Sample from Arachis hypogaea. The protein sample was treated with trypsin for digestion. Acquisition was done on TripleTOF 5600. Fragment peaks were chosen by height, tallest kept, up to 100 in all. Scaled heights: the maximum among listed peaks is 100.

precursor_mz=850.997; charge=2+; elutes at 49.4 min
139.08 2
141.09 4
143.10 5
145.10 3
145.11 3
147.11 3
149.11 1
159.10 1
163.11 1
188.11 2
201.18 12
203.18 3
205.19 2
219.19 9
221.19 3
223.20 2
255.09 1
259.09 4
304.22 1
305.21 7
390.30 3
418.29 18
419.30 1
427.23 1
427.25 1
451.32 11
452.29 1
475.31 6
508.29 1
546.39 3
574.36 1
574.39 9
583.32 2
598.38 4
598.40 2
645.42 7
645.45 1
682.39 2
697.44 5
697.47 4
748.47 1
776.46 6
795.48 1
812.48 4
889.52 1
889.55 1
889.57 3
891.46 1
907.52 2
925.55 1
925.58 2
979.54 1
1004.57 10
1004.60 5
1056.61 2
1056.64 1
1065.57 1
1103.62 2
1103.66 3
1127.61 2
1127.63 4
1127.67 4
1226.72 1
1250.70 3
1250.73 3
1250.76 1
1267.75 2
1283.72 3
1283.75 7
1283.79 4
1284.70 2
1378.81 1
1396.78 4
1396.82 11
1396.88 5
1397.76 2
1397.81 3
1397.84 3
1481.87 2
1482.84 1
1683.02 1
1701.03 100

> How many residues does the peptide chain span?
10 residues long.

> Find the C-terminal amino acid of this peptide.
K, that is, lysine.

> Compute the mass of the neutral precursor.
Neutral mass: 1699.979 Da; formula: (m/z − 1.00728) × 2.

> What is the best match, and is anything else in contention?
(+304.21)-IGVAMLDVFK(+304.21) (prob. 0.99)

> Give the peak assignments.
{"451.32": "y1+", "598.38": "y2+", "697.44": "y3+", "812.48": "y4+", "925.55": "y5+", "1056.61": "y6+", "1127.63": "y7+", "1226.72": "y8+", "1283.72": "y9+", "418.29": "b1+", "475.31": "b2+", "574.39": "b3+", "645.42": "b4+", "776.46": "b5+", "889.55": "b6+", "1004.57": "b7+", "1103.66": "b8+", "1250.70": "b9+", "390.30": "a1+", "546.39": "a3+", "748.47": "a5+", "1701.03": "precursor+", "305.21": "tag ion"}

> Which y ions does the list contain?
y1, y2, y3, y4, y5, y6, y7, y8 and y9.

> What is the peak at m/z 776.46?
m/z 776.46: b5+, the first 5 residues (IGVAM), charge 1+.

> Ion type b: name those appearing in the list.
b1, b2, b3, b4, b5, b6, b7, b8 and b9.

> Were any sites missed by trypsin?
Zero missed sites.